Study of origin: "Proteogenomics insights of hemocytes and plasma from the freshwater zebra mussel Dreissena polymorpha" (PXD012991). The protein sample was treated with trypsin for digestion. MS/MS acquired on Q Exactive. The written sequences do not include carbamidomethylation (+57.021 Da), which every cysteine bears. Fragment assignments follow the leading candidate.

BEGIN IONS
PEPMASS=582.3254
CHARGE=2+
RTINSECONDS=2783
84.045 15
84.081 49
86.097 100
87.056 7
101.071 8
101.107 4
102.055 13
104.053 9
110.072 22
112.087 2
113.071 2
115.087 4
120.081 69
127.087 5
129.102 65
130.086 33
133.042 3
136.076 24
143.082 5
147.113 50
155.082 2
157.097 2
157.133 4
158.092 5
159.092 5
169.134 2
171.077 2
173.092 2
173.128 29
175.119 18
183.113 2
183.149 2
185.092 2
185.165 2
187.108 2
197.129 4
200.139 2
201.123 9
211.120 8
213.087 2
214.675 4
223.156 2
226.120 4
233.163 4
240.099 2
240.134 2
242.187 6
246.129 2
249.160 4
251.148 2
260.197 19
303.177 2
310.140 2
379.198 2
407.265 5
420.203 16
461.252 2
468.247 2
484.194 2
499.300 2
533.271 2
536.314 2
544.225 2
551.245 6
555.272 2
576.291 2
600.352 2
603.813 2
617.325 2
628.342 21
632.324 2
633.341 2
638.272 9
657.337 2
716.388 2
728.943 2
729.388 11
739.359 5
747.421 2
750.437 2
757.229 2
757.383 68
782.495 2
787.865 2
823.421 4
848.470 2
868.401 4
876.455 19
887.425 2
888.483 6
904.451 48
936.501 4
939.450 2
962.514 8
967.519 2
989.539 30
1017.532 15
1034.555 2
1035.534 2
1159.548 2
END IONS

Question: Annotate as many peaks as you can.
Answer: 147.113 = y1 | 260.197 = y2 | 407.265 = y3 | 536.314 = y4 | 823.421 = y7 | 936.501 = y8 | 499.300 = b5 | 628.342 = b6 | 757.383 = b7 | 379.198 = b7^2 | 904.451 = b8 | 1017.532 = b9 | 129.102 = y1-H2O | 130.086 = y1-NH3 | 242.187 = y2-H2O | 211.120 = b2-NH3 | 887.425 = b8-NH3 | 729.388 = a7 | 876.455 = a8 | 989.539 = a9 | 173.128 = internal LS-CO | 183.113 = internal LS-H2O | 201.123 = internal LS | 84.045 = immonium E-H2O | 84.081 = immonium K-NH3 | 86.097 = immonium L/I | 101.107 = immonium K | 102.055 = immonium E | 112.087 = immonium R-NH3 | 120.081 = immonium F

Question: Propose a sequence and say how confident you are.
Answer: ARLSAEEFLK, 99%

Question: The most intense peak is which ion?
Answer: Ion immonium L/I is the peak at m/z 86.097: the immonium ion of leucine or isoleucine.

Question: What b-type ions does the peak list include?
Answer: b5, b6, b7, b8 and b9.